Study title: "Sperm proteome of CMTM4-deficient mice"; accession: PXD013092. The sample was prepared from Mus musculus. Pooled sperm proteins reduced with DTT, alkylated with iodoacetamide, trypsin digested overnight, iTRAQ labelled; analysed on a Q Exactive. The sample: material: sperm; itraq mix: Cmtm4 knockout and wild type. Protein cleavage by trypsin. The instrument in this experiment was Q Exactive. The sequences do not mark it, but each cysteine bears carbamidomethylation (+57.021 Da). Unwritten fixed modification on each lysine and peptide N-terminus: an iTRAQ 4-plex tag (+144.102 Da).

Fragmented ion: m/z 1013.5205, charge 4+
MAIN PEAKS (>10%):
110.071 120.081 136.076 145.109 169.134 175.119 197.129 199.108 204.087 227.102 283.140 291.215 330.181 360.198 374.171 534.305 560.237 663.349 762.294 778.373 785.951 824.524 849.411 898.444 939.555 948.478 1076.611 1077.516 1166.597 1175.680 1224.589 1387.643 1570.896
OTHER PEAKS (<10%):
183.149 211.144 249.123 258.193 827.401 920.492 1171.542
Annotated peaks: 291.22 y1, 824.52 y4, 939.56 y5, 1076.61 y6, 1175.68 y7, 1570.90 y11, 785.95 y11^2, 1166.60 y18^2, 258.19 b1, 534.31 b3, 663.35 b4, 778.37 b5, 849.41 b6, 948.48 b7, 1077.52 b8, 1224.59 b9, 169.13 VP-28 internal, 197.13 VP internal, 199.11 PE-28 internal, 227.10 PE internal, 283.14 PAN internal, 374.17 PEF internal, 560.24 PEFAD internal, 110.07 immonium H, 120.08 immonium F, 145.11 whole tag
Peptide call: IFEEDAVEFISVPVPEFADSDPANIVHDFNKK (probable, 90%)
PTMs: only the fixed ones
Elemental formula: C178[13C]9H280N41[15N]3O56
Precursor error: -2.4 ppm
Backbone bonds with an ion: 15 of 31
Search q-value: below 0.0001
From protein: Integral membrane protein 2B (Itm2b, O89051)
Protein positions: 121-152